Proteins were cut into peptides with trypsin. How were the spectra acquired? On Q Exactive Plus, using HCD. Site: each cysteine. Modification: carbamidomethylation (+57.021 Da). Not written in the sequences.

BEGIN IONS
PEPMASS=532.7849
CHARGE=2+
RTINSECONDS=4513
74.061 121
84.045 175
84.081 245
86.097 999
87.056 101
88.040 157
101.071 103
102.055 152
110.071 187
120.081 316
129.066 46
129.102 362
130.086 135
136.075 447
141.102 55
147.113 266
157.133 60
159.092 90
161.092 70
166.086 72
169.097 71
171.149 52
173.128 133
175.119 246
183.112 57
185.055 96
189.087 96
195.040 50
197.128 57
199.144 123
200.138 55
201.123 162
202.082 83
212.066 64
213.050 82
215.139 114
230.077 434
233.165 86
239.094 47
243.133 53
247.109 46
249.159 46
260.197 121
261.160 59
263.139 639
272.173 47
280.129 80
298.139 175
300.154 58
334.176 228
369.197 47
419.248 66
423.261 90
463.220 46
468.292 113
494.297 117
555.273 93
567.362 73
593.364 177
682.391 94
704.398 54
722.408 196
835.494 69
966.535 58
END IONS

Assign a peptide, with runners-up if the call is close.
DNIEVAYLK, 0.99

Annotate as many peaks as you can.
86.097  immonium L/I
136.075  immonium Y
230.077  b2+
129.102  y1-H2O+
147.113  y1+
84.081  immonium K-NH3
334.176  int VAY
722.408  y6+
593.364  y5+
84.045  immonium E-H2O
88.040  a1+
102.055  immonium E
130.086  y1-NH3+
260.197  y2+
494.297  y4+
87.056  immonium N
423.261  y3+
202.082  a2+
213.050  b2-NH3+
835.494  y7+
212.066  b2-H2O+
300.154  int EVA
704.398  y6-H2O+
463.220  int EVAY
Apparently also in the isolation window: VGGGIDVPVPR, charge 2, m/z 533.31; its peaks: y1+ 175.119, y2+ 272.173, y4+ 468.292, y5+ 567.362, y6+ 682.391, y10+ 966.535